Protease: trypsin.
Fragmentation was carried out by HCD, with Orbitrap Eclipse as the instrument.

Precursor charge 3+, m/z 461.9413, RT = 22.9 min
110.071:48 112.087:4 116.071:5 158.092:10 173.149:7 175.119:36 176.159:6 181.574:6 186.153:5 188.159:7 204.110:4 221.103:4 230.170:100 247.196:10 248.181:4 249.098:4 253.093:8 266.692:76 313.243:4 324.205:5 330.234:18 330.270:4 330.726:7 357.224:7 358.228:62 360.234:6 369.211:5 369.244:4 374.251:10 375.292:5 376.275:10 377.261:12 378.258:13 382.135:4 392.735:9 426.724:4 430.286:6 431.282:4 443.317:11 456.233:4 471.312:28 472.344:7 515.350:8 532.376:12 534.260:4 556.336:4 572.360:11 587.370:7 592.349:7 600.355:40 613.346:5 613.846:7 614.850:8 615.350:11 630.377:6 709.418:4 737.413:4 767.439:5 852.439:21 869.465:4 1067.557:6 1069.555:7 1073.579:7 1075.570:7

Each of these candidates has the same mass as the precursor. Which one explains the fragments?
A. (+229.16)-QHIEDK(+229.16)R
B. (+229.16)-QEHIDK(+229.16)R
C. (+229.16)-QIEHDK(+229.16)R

C, (+229.16)-QIEHDK(+229.16)R. Looking at matched b and y ions, we get 9 for A, 9 for B and 12 for C.

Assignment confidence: confident
What each peak is:
175.119: y1
532.376: y2
266.692: y2²⁺
324.205: y3²⁺
392.735: y4²⁺
358.228: b1
471.312: b2
600.355: b3
737.413: b4
369.211: b4²⁺
852.439: b5
426.724: b5²⁺
158.092: y1-NH3
515.350: y2-NH3
630.377: y3-NH3
767.439: y4-NH3
330.234: a1
443.317: a2
572.360: a3
709.418: a4
253.093: HD internal
382.135: EHD internal
110.071: immonium H
112.087: immonium R-NH3
230.170: cleaved tag